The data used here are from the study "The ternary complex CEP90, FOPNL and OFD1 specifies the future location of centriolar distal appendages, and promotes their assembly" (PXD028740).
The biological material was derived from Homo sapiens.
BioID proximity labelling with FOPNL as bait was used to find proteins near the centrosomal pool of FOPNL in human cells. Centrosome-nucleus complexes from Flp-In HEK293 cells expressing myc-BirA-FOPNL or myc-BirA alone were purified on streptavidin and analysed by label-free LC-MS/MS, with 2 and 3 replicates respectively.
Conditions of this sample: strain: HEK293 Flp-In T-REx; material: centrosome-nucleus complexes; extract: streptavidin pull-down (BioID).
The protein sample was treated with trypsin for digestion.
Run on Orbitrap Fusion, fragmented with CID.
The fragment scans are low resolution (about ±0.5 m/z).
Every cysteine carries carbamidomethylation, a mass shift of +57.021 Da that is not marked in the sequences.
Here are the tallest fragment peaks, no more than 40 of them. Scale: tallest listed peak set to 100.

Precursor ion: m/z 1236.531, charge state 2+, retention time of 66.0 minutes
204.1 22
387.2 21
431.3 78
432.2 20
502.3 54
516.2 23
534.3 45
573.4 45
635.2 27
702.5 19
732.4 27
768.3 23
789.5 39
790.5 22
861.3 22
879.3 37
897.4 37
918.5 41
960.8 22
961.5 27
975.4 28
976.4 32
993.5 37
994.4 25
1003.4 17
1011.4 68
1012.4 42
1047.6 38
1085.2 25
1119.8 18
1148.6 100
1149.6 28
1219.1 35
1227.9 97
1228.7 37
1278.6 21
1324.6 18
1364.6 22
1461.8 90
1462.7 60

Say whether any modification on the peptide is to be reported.
No, none.

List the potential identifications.
ESSTFTDENPSETEESEAAGGIGK (confidence 99%)

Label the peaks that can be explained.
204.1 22 y2
387.2 21 b4-H2O
431.3 78 y5
432.2 20 y5 M+1
502.3 54 y6
516.2 23 n/a
534.3 45 b5-H2O
573.4 45 y7
635.2 27 b6-H2O
702.5 19 y8
732.4 27 n/a
768.3 23 b7
789.5 39 y9
790.5 22 y9 M+1
861.3 22 n/a
879.3 37 b8-H2O
897.4 37 b8
918.5 41 y10
960.8 22 n/a
961.5 27 n/a
975.4 28 n/a
976.4 32 n/a
993.5 37 b9-H2O
994.4 25 n/a
1003.4 17 n/a
1011.4 68 b9
1012.4 42 b9 M+1
1047.6 38 y11
1085.2 25 y21++
1119.8 18 y22-H2O++
1148.6 100 y12
1149.6 28 y12 M+1
1219.1 35 n/a
1227.9 97 prec-H2O++
1228.7 37 n/a
1278.6 21 n/a
1324.6 18 b12
1364.6 22 y14
1461.8 90 y15
1462.7 60 y15 M+1

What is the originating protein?
Isoform 3 of Ligand-dependent corepressor (LCOR, Q96JN0-3), residues 749 to 772.

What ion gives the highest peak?
The identity of the m/z 1148.6 peak is y12: the last 12 residues (TEESEAAGGIGK), charge 1+.